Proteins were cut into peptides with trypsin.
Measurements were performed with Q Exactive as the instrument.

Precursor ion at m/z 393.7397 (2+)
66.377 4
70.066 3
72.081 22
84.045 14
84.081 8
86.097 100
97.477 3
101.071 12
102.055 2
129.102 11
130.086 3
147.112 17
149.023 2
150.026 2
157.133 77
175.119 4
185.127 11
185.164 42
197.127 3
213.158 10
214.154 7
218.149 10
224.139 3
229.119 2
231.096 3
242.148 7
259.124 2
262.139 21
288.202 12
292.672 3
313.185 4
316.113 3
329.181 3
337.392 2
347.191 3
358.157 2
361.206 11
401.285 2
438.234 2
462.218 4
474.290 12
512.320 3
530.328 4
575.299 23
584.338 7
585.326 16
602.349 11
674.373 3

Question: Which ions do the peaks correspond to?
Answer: {"147.112": "y1 +K", "262.139": "y2 +D", "361.206": "y3 +V", "474.290": "y4 +I", "602.349": "y5 +Q", "185.127": "b2 +AI", "313.185": "b3 +Q", "129.102": "y1-H2O", "130.086": "y1-NH3", "584.338": "y5-H2O", "585.326": "y5-NH3", "292.672": "y5-H2O^2+", "157.133": "a2", "185.164": "internal IV-CO", "213.158": "internal IV", "214.154": "internal IQ-CO", "242.148": "internal IQ", "72.081": "imm(V)", "84.045": "imm(Q-NH3)", "84.081": "imm(K-NH3)", "86.097": "imm(L/I)", "101.071": "imm(Q)"}

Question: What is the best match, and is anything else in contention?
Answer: AIQIVDK [near certain, 99%]

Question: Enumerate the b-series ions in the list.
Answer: b2 and b3.